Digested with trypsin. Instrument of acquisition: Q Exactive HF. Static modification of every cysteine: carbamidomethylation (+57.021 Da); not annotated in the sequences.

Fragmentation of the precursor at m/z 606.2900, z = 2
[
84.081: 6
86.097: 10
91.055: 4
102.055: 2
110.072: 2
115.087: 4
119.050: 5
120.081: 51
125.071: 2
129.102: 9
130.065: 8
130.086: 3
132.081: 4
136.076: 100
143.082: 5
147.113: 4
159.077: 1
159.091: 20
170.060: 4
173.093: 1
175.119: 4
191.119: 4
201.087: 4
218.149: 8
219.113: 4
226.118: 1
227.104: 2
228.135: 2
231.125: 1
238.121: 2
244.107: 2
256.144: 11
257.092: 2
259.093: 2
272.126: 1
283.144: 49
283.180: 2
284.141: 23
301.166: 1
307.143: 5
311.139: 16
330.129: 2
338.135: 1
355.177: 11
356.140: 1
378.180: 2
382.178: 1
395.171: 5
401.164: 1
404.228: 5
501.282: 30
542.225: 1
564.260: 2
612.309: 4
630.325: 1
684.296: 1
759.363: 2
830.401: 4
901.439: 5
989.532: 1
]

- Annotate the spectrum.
  147.11 -> y1+ +K; 218.15 -> y2+ +A; 404.23 -> y3+ +W; 501.28 -> y4+ +P; 630.33 -> y5+ +E; 759.36 -> y6+ +E; 830.40 -> y7+ +A; 901.44 -> y8+ +A; 311.14 -> b2+ +YF; 382.18 -> b3+ +A; 129.10 -> y1-H2O+; 130.09 -> y1-NH3+; 612.31 -> y5-H2O+; 283.14 -> a2+; 115.09 -> int AA-CO; 143.08 -> int AA; 173.09 -> int AE-CO; 191.12 -> int FA-CO; 201.09 -> int AE; 219.11 -> int FA; 227.10 -> int EP; 256.14 -> int PW-CO; 259.09 -> int EE; 272.13 -> int AAE; 284.14 -> int PW; 330.13 -> int AEE; 355.18 -> int PWA; 401.16 -> int AAEE; 542.23 -> int EEPW; 84.08 -> K-NH3 immonium; 102.06 -> E immonium; 120.08 -> F immonium; 136.08 -> Y immonium; 159.09 -> W immonium

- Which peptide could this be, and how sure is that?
  YFAAEEPWAK (confidence 0.99)